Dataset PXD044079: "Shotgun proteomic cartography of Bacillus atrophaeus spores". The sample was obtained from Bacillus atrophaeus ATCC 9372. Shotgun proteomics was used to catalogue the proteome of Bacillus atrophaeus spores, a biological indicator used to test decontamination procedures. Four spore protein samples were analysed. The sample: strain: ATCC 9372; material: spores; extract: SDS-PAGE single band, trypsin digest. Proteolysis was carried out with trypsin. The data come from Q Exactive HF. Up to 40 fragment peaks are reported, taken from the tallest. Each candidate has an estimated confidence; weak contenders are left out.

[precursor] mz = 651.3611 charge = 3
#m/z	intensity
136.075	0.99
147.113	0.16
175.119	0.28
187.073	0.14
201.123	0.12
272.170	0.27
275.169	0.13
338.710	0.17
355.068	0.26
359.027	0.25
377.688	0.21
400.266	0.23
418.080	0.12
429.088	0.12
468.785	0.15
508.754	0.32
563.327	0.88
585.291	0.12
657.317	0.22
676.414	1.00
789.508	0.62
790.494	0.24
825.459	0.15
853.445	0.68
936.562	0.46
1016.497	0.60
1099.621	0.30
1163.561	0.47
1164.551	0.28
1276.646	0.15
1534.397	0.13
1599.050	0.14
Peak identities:
- 136.075: Y immonium
- 175.119: y1
- 272.170: y2
- 338.710: y5++
- 377.688: b6++
- 400.266: y3
- 468.785: y7++
- 508.754: b8++
- 563.327: y4
- 657.317: b5
- 676.414: y5
- 789.508: y6
- 853.445: b7
- 936.562: y7
- 1016.497: b8
- 1099.621: y8
- 1163.561: b9
- 1276.646: b10
Best hit: IEREEPVYFLLYKPR, probability 0.99
Error: +2.4 ppm
Share of listed intensity explained: 77%
Organism: Bacillus atrophaeus
Residues the ladder does not order: I1-E5